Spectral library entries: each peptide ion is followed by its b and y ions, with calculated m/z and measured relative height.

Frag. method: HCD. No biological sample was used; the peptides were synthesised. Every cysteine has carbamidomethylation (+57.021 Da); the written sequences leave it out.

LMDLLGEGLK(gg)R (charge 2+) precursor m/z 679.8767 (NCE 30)
175.119 <50> y1
245.132 <90> b2
360.159 <519> b3
417.257 <30> y2
443.759 <30> y7(2+)
473.243 <180> b4
500.301 <10> y8(2+)
530.341 <20> y3
557.814 <40> y9(2+)
586.327 <40> b5
587.362 <210> y4
623.335 <50> y10(2+)
716.405 <130> y5
772.391 <10> b7
773.426 <999> y6
886.510 <440> y7
999.595 <120> y8
1114.621 <270> y9
1245.662 <20> y10

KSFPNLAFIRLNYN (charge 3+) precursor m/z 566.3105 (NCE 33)
133.061 <879> y1
216.134 <50> b2
287.653 <130> b5(2+)
296.124 <210> y2
344.195 <110> b6(2+)
363.203 <200> b3
379.713 <40> b7(2+)
410.167 <20> y3
460.255 <90> b4
523.251 <10> y4
574.298 <999> b5
587.840 <150> b10(2+)
644.382 <140> b11(2+)
679.352 <210> y5
687.382 <589> b6
701.404 <370> b12(2+)
741.399 <60> y12(2+)
758.420 <230> b7
782.935 <90> b13(2+)
792.436 <260> y6
905.488 <90> b8
939.505 <569> y7
1010.542 <140> y8
1174.673 <30> b10

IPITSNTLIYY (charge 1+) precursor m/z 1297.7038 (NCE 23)
512.308 <10> b5
626.351 <50> b6
727.398 <150> b7
840.483 <490> b8
873.435 <10> y7
953.567 <999> b9
974.483 <40> y8
1116.630 <480> b10
1184.620 <20> y10

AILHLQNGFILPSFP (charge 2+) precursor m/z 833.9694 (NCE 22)
116.071 <70> y1
263.139 <170> y2
350.171 <120> y3
447.224 <999> y4
497.777 <20> b9(2+)
548.355 <10> b5
554.319 <140> b10(2+)
560.308 <140> y5
610.861 <220> b11(2+)
659.388 <80> b12(2+)
676.414 <30> b6
702.904 <40> b13(2+)
776.438 <40> b14(2+)
790.457 <10> b7
994.547 <60> b9
1107.631 <220> b10
1220.715 <729> b11
1317.768 <50> b12
1404.800 <30> b13
1551.868 <20> b14